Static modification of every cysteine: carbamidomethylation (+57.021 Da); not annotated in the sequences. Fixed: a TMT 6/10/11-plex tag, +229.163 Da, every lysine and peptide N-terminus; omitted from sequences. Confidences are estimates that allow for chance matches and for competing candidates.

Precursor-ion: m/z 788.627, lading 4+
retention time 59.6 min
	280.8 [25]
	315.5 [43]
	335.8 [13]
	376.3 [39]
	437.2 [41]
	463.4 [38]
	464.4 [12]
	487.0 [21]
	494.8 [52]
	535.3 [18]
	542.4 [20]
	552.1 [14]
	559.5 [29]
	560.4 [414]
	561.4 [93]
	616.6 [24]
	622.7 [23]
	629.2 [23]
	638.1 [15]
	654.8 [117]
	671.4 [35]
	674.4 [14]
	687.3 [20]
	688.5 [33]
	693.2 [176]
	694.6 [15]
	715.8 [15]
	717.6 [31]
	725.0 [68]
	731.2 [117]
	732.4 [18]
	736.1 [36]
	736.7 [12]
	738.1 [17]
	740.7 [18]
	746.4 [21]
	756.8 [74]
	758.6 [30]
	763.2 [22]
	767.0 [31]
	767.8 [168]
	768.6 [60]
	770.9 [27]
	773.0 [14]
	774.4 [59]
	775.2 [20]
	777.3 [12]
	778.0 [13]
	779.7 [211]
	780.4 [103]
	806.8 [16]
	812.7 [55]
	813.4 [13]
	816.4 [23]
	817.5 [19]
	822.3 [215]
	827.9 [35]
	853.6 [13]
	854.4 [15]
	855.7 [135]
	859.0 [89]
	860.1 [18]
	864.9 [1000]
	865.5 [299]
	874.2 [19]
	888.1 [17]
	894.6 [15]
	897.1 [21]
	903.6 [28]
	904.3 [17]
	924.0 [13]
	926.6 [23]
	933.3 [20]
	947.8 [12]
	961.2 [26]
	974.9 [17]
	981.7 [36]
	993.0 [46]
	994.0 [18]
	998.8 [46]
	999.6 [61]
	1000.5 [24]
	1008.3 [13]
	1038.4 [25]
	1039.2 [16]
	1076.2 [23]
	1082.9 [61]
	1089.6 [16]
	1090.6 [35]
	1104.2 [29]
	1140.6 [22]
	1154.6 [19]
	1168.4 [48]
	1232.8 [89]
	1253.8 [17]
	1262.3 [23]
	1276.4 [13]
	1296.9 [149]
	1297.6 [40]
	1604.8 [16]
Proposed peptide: RGADEDDEKEWGDDEEEQPSK
ID confidence: 0.99
Modified residues: only the fixed ones; Formula: C123[13C]12H206N31[15N]3O52; Calculated monoisotopic mass: 3150.4834 Da; Explained intensity: 47%; Cleavages seen: 10 of 20
Fragment ions: {"b18³⁺": 864.9, "y3": 560.4, "b17³⁺": 822.3, "b14³⁺": 693.2, "b18²⁺": 1296.9, "b13³⁺": 654.8, "y3 isotope": 561.4, "b17²⁺": 1232.8, "b7²⁺": 494.8, "b6²⁺": 437.2, "y1": 376.3, "y2": 463.4, "b13²⁺": 981.7, "y4-NH3": 671.4, "y4": 688.5, "b8²⁺": 559.5, "y3²⁺": 280.8, "b4": 629.2, "y17²⁺": 1262.3, "y2 isotope": 464.4}

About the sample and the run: The sample analysed here came from Homo sapiens. The peptides come from proteins digested with trypsin. For these measurements the instrument was Orbitrap Fusion Lumos and fragmentation was done by CID. Fragment tolerance: 0.5 m/z.